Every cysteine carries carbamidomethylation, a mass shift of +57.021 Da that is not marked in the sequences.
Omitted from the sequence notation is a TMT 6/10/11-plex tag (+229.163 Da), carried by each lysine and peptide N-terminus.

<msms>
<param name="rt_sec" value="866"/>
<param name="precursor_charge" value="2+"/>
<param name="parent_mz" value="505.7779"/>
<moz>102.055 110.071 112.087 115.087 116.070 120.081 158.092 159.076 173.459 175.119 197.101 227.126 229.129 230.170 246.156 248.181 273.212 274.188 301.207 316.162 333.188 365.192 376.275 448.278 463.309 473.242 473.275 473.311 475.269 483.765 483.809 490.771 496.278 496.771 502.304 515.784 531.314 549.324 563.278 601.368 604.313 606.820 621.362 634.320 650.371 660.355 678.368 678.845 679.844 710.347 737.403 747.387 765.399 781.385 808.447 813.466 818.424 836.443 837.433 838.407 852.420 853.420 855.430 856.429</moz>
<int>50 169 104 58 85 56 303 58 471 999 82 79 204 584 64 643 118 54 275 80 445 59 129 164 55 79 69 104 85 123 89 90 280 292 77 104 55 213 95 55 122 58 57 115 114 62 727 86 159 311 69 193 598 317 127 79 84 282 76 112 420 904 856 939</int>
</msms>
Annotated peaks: 175.119 [y_1], 246.156 [y_2], 333.188 [y_3], 563.278 [y_5], 710.347 [y_6], 301.207 [b_1], 448.278 [b_2], 549.324 [b_3], 678.368 [b_4], 765.399 [b_5], 836.443 [b_6], 158.092 [y_1-NH3], 229.129 [y_2-NH3], 316.162 [y_3-NH3], 531.314 [b_3-H2O], 660.355 [b_4-H2O], 747.387 [b_5-H2O], 818.424 [b_6-H2O], 273.212 [a_1], 650.371 [a_4], 737.403 [a_5], 496.771 [parent-H2O^2+], 102.055 [E immonium], 112.087 [R-NH3 immonium], 120.081 [F immonium], 230.170 [whole tag]
Match: AFTESAR
Probability: 99%
Elemental formula: C41[13C]4H72N11[15N]O14
Monoisotopic mass: 1009.5395 Da
Precursor mass error: +1.7 ppm
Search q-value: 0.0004
Protein match: Cilia- and flagella-associated protein 46 (CFAP46, Q8IYW2)
Position in protein: 1013-1019
Organism: Homo sapiens
Order taken from the database: none

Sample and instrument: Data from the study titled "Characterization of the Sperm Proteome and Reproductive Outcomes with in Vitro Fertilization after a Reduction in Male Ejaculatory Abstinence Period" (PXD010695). Origin (species): Homo sapiens. The protease here was trypsin. Instrument = Orbitrap Fusion; fragmentation = HCD.